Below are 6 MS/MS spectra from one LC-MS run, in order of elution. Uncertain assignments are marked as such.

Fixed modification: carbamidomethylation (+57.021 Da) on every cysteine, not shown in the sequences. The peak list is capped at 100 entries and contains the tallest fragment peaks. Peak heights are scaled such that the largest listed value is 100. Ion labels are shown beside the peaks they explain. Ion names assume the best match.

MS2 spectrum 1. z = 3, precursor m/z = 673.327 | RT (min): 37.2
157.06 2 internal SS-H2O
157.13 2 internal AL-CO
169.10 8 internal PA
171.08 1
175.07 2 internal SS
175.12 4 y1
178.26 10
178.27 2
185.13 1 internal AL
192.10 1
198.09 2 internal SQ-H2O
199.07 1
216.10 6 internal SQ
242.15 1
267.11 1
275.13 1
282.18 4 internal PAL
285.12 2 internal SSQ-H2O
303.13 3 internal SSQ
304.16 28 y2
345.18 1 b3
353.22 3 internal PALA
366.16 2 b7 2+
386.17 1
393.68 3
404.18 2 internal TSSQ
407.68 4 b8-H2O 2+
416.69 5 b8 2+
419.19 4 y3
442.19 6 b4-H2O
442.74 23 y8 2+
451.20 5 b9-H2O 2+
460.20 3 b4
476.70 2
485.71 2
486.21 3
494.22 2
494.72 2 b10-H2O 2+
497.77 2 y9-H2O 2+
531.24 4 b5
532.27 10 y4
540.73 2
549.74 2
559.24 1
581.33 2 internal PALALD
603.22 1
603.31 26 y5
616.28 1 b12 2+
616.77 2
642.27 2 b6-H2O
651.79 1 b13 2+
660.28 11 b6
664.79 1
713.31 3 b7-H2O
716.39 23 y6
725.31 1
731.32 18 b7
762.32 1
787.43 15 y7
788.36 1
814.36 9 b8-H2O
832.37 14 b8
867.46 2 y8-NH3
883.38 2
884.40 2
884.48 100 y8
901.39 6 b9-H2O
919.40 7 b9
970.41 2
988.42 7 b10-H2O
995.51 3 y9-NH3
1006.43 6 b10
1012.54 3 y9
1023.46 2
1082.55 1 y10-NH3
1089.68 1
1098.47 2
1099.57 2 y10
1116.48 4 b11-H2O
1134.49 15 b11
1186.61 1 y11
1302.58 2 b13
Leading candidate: KTDDAEATSSQPALALDER, probability 0.75; alternatively none of these, probability 0.25

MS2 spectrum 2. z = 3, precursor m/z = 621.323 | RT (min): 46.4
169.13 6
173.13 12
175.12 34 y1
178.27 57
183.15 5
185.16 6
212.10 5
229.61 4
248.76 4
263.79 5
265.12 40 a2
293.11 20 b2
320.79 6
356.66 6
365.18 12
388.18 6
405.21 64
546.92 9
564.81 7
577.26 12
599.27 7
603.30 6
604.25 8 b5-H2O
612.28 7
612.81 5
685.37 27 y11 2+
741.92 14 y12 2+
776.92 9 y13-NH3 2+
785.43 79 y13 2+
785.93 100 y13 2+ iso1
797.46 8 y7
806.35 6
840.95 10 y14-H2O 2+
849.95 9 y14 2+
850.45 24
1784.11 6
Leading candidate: YESLELCR[Methyl]PVLQQGR, probability 0.25; alternatively YESLE[Methyl]LCRPVLQQGR, probability 0.15; alternatively none of these, probability 0.60
The fragments leave the site open.

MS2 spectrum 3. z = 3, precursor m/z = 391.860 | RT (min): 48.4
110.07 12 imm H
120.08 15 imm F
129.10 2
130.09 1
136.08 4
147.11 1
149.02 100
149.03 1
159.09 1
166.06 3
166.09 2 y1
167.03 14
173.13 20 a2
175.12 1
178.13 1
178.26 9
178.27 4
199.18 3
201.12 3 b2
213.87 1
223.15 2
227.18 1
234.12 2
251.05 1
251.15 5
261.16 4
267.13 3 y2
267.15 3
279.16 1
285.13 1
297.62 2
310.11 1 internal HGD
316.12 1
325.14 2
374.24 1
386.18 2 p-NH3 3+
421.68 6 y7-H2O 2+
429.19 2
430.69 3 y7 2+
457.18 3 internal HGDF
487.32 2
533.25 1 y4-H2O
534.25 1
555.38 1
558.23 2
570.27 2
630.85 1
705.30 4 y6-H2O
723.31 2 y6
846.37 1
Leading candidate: SLLHGDFHTF, probability 0.85; alternatively none of these, probability 0.15

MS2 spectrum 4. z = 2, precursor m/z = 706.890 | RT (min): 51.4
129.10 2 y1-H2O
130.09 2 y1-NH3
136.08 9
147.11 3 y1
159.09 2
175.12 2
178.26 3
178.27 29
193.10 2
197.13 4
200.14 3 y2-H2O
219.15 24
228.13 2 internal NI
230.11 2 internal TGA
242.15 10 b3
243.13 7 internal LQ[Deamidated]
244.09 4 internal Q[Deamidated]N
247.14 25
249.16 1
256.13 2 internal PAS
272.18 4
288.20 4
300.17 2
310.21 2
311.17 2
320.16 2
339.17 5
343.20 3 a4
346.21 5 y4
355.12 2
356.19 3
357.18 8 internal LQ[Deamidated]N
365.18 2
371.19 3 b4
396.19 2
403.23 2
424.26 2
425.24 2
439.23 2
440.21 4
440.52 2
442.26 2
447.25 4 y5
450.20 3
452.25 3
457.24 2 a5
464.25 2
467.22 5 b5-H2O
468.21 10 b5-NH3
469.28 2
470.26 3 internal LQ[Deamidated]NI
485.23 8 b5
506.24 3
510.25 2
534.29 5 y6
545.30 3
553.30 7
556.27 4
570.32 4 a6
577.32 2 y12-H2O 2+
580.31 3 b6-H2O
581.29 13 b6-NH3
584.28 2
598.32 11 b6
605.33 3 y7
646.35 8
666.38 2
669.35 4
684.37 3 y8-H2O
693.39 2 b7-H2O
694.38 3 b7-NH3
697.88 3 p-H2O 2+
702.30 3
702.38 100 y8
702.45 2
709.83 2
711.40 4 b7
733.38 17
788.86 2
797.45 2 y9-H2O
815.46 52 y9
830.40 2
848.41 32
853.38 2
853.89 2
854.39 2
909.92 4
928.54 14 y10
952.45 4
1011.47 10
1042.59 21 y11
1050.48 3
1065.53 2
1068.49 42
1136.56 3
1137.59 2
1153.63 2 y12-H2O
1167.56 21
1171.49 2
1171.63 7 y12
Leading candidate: GALQ[Deamidated]NIIPASTGAAK, probability 0.99

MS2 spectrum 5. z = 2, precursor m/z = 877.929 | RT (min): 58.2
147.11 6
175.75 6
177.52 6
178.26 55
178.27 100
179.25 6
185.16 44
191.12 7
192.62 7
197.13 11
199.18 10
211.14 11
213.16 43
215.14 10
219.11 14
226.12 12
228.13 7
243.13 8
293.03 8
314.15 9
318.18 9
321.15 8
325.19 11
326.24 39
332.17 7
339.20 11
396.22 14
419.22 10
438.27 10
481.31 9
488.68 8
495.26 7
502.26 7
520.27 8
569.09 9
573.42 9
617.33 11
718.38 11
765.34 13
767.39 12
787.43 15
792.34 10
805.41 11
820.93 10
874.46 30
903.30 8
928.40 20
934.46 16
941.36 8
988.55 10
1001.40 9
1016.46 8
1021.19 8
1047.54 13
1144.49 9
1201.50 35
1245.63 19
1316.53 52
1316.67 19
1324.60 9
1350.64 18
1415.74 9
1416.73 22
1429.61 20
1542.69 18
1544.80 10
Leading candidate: no peptide assigned

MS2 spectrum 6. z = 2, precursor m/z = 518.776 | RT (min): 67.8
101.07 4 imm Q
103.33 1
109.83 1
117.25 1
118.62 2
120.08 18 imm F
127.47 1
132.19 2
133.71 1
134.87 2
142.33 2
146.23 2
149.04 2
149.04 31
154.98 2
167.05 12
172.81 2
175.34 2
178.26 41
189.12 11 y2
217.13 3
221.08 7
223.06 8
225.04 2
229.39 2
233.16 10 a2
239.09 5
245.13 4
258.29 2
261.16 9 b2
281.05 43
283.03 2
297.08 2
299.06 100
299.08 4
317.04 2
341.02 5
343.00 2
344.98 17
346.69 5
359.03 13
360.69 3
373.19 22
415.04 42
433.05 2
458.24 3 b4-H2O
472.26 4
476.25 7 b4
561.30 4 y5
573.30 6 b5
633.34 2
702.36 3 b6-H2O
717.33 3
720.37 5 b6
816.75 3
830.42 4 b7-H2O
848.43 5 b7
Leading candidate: FLSQPFQVA, probability 0.70; alternatively none of these, probability 0.30

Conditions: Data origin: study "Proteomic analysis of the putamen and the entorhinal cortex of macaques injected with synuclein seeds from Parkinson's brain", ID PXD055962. Conditions of this sample: organism: Papio (baboon). Digestion enzyme: trypsin. The measurements used Orbitrap Fusion Lumos as the mass spectrometer and HCD for fragmentation.